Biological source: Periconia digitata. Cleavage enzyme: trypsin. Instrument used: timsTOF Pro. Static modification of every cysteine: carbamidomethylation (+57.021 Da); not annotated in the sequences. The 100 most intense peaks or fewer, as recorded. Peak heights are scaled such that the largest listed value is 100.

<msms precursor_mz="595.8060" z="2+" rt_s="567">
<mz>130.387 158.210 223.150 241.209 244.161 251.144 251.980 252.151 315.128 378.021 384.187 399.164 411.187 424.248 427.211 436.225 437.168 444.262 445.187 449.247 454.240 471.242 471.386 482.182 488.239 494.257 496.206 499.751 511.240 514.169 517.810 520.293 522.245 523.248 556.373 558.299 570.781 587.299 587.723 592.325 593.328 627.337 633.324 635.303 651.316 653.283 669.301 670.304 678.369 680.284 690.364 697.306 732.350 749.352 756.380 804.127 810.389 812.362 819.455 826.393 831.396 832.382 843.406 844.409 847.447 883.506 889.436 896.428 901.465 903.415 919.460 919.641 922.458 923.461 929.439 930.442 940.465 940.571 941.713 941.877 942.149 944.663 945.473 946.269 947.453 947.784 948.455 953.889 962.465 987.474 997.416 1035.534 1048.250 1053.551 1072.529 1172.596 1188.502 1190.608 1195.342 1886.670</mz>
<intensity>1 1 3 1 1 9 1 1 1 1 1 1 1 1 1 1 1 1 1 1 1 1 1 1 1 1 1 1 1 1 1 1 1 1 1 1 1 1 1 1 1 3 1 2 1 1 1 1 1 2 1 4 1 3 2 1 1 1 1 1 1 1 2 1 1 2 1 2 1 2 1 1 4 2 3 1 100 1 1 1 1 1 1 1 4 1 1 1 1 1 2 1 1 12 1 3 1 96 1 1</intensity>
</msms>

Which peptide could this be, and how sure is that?
HLPSEANPTPK
Match probability: 99%

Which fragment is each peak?
- 244.161: y2
- 627.337: y6
- 756.380: y7
- 843.406: y8
- 940.465: y9
- 1053.551: y10
- 251.144: b2
- 635.303: b6
- 749.352: b7
- 947.453: b9
- 424.248: y4-H2O
- 826.393: y8-NH3
- 922.458: y9-H2O
- 1035.534: y10-H2O
- 929.439: b9-H2O
- 223.150: a2
- 919.460: a9
- 587.299: parent-NH3 2+
- 1190.608: parent
- 315.128: int EAN
- 384.187: int ANPT
- 427.211: int LPSE
- 844.409: y8 13C
- 923.461: y9-H2O 13C
- 930.442: b9-H2O 13C
- 948.455: b9 13C

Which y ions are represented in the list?
y2, y6, y7, y8, y9 and y10.

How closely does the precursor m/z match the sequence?
The theoretical m/z is 595.8118, which gives an error of -9.8 ppm.

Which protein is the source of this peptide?
Large ribosomal subunit protein eL20 domain-containing protein (PDIGIT_LOCUS12801, A0A9W4UMW8), residues 81 to 91.

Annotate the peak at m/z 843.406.
m/z 843.406 is y8: the last 8 residues (SEANPTPK), charge 1+.